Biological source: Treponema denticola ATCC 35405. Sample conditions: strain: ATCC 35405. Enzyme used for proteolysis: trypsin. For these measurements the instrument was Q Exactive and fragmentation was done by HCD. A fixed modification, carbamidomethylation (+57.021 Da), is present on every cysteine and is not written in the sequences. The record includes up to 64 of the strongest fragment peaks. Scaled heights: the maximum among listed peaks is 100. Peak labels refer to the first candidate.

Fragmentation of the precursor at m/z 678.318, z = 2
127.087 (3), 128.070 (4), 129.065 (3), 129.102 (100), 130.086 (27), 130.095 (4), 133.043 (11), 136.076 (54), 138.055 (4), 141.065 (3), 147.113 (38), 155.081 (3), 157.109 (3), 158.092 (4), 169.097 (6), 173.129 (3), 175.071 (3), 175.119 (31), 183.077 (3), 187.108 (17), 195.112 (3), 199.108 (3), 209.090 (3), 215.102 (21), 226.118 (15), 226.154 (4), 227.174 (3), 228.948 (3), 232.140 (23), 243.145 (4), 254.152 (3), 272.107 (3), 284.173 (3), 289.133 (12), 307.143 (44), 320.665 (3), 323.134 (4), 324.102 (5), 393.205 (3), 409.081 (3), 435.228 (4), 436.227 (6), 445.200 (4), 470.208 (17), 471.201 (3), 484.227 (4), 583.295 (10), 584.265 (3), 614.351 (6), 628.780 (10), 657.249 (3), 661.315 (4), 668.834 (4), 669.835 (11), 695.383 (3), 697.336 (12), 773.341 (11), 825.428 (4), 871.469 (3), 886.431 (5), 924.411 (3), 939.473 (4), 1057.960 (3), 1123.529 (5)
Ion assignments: 129.102 -> y1-H2O, 136.076 -> Y immonium, 307.143 -> y2, 147.113 -> y1, 130.086 -> y1-NH3, 215.102 -> b2, 187.108 -> a2, 470.208 -> y3, 697.336 -> y5, 289.133 -> y2-H2O, 773.341 -> b7, 133.043 -> C(cam) immonium, 628.780 -> y10(2+), 583.295 -> y4, 886.431 -> b8, 1123.529 -> y9-H2O, 324.102 -> internal YC, 939.473 -> y7, 825.428 -> y6, 243.145 -> internal NK
Suggested sequence: VDSDNKNIYCK (very strong)
PTMs: only the fixed ones; Molecular formula: C56H90N16O21S; Matched intensity: 65%; Bond coverage: 9 of 10; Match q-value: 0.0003; Source protein: Lipoprotein (TDE_0412, Q73QN1); Residues: 177-187; Neutral mass: 1354.621 Da